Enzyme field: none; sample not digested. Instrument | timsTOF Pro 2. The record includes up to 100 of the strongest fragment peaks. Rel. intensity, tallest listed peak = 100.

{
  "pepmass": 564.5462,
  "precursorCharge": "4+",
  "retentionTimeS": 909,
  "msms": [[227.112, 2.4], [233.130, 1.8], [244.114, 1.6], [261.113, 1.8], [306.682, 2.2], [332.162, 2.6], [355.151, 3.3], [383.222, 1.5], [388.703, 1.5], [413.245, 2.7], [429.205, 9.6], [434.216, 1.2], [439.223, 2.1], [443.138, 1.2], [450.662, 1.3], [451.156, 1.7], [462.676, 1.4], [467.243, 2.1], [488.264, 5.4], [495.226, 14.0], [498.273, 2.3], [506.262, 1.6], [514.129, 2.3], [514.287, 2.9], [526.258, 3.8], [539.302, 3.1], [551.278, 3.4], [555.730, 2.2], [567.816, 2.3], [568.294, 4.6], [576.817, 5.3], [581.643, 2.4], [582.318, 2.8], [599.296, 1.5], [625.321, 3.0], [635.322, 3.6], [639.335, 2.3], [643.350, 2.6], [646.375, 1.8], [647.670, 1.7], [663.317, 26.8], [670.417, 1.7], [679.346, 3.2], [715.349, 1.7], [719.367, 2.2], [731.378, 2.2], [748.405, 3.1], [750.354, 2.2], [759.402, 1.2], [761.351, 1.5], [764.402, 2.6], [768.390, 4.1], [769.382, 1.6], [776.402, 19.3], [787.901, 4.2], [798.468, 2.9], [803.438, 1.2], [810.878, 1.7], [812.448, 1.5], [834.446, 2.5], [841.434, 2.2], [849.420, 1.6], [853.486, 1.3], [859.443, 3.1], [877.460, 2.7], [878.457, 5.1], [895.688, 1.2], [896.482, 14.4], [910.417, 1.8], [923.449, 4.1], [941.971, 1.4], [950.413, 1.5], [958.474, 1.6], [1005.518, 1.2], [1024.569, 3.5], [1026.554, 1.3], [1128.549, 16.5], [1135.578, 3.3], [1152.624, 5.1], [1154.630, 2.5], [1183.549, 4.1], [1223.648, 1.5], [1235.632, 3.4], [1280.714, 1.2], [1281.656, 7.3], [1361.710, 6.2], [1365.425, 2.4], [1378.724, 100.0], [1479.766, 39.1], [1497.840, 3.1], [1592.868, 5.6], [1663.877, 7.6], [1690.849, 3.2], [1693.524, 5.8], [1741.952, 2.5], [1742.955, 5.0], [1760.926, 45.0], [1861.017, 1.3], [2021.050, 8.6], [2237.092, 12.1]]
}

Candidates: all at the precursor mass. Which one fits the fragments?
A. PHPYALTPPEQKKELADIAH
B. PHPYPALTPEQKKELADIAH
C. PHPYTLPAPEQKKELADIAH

B

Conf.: 99%
Ions assigned: y2 = 227.112, y5 = 526.258, y6 = 639.335, y7 = 768.390, y8 = 896.482, y9 = 1024.569, y10 = 1152.624, y10(2+) = 576.817, y11 = 1281.656, y12 = 1378.724, y13 = 1479.766, y14 = 1592.868, y15 = 1663.877, y16 = 1760.926, y18 = 2021.050, b3 = 332.162, b4 = 495.226, b6 = 663.317, b7 = 776.402, b7(2+) = 388.703, b8 = 877.460, b8(2+) = 439.223, b17(2+) = 958.474, y7-H2O = 750.354, y8-H2O = 878.457, y10-NH3 = 1135.578, y10-H2O(2+) = 567.816, y10-NH3(2+) = 568.294, y12-NH3 = 1361.710, y13-H2O(2+) = 731.378, y14-H2O(2+) = 787.901, y16-H2O = 1742.955, b8-H2O = 859.443, a4 = 467.243, a6 = 635.322, a7 = 748.405, internal-PALT = 383.222, internal-PYPA = 429.205, internal-EQKK = 514.287, y7+i = 769.382